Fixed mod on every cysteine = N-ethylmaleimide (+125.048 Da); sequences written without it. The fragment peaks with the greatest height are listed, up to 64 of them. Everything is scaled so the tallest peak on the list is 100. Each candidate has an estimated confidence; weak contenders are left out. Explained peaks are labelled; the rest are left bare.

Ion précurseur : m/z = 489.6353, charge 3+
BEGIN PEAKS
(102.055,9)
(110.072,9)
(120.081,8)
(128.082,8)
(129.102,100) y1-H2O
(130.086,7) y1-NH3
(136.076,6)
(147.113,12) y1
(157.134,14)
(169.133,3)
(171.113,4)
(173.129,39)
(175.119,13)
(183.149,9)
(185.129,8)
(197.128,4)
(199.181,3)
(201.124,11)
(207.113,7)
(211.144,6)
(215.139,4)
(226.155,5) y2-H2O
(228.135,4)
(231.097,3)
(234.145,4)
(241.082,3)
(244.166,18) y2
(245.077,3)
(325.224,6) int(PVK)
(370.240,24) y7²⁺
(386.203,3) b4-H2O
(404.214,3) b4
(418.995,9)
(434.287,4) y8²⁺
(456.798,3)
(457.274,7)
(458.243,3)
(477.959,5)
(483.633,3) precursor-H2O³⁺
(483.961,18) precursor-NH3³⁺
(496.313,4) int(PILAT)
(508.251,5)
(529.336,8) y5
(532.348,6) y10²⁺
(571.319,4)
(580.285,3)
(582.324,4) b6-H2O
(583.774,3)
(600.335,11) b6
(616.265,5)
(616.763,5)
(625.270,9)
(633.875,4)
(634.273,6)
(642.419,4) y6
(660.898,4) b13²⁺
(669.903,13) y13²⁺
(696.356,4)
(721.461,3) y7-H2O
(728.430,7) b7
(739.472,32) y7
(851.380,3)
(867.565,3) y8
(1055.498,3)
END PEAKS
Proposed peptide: KSSTPVKPILATPK [very high, 99%]
Chemical formula: C67H119N17O19; Precursor mass error: -1.9 ppm; Backbone bonds with an ion: 8 of 13; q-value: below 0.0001; Neutral mass: 1465.884 Da; Order not shown by the fragments: S2-T4, P5-V6, L10-T12

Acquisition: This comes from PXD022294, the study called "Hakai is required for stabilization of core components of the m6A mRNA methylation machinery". Sample: Drosophila melanogaster. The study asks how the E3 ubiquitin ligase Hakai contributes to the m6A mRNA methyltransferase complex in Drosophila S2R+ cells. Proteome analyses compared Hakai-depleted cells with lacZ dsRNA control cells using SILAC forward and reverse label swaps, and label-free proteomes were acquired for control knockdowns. Experimental condition: strain: S2R+; material: cells; genotype: control knockdown (lacZ dsRNA). Digestion enzyme: trypsin. Instrument: Q Exactive Plus; fragmentation: HCD.